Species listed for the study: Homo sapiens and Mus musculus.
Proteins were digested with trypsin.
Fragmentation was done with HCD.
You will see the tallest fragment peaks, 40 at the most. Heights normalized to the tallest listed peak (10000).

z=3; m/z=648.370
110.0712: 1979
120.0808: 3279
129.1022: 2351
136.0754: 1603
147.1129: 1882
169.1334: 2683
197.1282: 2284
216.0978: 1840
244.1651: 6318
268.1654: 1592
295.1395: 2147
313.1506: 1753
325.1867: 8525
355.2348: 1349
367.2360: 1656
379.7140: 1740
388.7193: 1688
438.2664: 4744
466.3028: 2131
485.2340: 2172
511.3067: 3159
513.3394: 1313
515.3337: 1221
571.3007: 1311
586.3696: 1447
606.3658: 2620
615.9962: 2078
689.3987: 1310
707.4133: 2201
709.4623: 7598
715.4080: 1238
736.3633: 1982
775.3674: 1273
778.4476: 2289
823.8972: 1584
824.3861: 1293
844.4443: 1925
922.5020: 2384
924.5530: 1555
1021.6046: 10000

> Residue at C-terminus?
That is lysine (K).

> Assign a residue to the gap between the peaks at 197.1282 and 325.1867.
A residue mass of 128.0586, that of glutamine (Q), matches the observed gap of 128.0585.

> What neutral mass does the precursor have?
1942.088 Da, obtained as 3 × (m/z − 1.00728).

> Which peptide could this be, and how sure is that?
PVQIPATSQPSQPVLGVPK (confidence 99%)

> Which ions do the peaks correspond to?
y1-H2O: 129.10
y1: 147.11
a2: 169.13
b2: 197.13
internal SQ: 216.10
y2: 244.17
internal SQP-H2O: 295.14
internal SQP: 313.15
b3: 325.19
y7++: 355.23
internal PVLG: 367.24
b4: 438.27
internal PVLGV: 466.30
internal PATSQ: 485.23
y10++: 511.31
y5: 513.34
b6: 606.37
b7-H2O: 689.40
b7: 707.41
y7: 709.46
b9: 922.50
y9: 924.55
y10: 1021.60